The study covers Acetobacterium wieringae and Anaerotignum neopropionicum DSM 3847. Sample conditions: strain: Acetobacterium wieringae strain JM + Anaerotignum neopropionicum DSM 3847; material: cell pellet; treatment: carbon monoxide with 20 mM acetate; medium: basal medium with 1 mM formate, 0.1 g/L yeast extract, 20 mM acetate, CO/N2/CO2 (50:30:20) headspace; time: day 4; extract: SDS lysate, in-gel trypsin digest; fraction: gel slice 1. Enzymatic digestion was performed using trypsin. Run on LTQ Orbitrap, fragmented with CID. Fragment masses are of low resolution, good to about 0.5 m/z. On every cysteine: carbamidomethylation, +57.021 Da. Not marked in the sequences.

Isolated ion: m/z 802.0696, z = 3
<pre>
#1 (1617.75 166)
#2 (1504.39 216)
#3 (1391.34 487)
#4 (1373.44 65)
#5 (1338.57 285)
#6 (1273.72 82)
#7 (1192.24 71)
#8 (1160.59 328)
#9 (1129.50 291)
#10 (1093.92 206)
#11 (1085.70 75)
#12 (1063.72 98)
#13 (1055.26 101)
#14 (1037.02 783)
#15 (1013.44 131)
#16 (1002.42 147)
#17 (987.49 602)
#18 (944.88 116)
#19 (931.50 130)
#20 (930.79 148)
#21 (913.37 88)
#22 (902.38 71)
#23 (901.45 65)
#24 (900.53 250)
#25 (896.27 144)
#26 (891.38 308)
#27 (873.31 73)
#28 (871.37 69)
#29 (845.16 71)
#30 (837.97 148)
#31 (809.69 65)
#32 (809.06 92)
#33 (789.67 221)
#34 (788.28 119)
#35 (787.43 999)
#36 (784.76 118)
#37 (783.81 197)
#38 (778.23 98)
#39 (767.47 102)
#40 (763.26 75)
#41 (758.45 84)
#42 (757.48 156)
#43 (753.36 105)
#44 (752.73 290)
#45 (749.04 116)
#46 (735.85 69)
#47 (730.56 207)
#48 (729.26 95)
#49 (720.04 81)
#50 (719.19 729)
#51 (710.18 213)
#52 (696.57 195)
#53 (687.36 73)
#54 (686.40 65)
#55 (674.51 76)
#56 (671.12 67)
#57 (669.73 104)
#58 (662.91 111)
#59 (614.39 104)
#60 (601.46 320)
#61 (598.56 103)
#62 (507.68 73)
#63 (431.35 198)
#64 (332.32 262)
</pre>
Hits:
1. ASLEDFDIGDEAQIIGEGLVNAK, 99%
Molecular formula: C104H166N26O39; Monoisotopic mass: 2403.1805 Da; Share of listed intensity explained: 61%; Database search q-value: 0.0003; Order not shown by the fragments: A1-E4, D10-Q13
Ions assigned: 787.43 is y8, 1037.02 is b20 2+, 987.49 is b19 2+, 1391.34 is b13, 601.46 is y6, 891.38 is b8, 1129.50 is b22 2+, 752.73 is b14 2+, 332.32 is y3, 900.53 is y9, 730.56 is y7, 1093.92 is b21 2+, 431.35 is y4, 696.57 is b13 2+, 1617.75 is b15, 757.48 is y15 2+, 837.97 is b16 2+, 930.79 is b18 2+, 1002.42 is y19 2+, 1013.44 is y10, 788.28 is y8 iso1, 944.88 is y18 2+, 778.23 is b7, 729.26 is y14 2+, 507.68 is y10 2+, 873.31 is b8-H2O, 687.36 is b13-H2O 2+, 902.38 is b17 2+, 871.37 is y17 2+, 901.45 is y9 iso1, 809.69 is b15 2+